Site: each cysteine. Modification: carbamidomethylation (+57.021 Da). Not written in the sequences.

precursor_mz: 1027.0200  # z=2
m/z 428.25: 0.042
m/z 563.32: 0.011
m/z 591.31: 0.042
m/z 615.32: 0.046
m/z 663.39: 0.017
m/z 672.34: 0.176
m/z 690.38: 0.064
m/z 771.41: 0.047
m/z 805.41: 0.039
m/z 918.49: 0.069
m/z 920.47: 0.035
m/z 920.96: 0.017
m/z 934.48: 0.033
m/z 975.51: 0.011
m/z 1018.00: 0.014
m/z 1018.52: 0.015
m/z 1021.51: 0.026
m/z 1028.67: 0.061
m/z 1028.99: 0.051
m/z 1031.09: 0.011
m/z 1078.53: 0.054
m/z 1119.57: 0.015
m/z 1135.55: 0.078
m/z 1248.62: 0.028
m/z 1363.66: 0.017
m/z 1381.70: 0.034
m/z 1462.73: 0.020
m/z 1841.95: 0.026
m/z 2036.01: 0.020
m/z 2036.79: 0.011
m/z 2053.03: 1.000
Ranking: {"NVK[hydroxyisobutyryl]YVDLGGSYVGPTQNR": "fairly confident"}
Elemental formula: C90H141N25O30
Monoisotopic mass: 2052.0276 Da
Matched intensity: 89%
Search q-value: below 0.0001
From protein: Amine oxidase [flavin-containing] B (Maob, Q8BW75)
Residues: 50-67
Residues whose order the peaks leave open: N1-V2, P14-R18
Annotated peaks: 615.32 y5; 672.34 y6; 771.41 y7; 934.48 y8; 1021.51 y9; 1078.53 y10; 1135.55 y11; 1248.62 y12; 1363.66 y13; 1462.73 y14; 920.47 y16(2+); 428.25 b3; 591.31 b4; 690.38 b5; 805.41 b6; 918.49 b7; 975.51 b8; 1119.57 b10; 1381.70 b12; 1018.00 parent-H2O(2+); 2053.03 parent

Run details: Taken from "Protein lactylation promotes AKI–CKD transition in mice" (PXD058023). The sample originates from Mus musculus. The study asks whether protein lactylation drives the transition from acute kidney injury to chronic kidney disease in mice. Severe and moderate ischemic AKI models (35 or 25 min bilateral renal ischemia) were compared, and the lactylome of kidney tissue was profiled over time after injury. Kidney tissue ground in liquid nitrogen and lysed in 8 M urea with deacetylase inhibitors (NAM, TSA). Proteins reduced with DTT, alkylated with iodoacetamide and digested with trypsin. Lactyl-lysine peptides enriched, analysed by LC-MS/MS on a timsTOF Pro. The sample: material: kidney. Peptides were produced with trypsin as the protease. Acquisition instrument: timsTOF Pro. These are deconvoluted peaks, so an ion of higher charge, the precursor included, can appear at its 1+ m/z.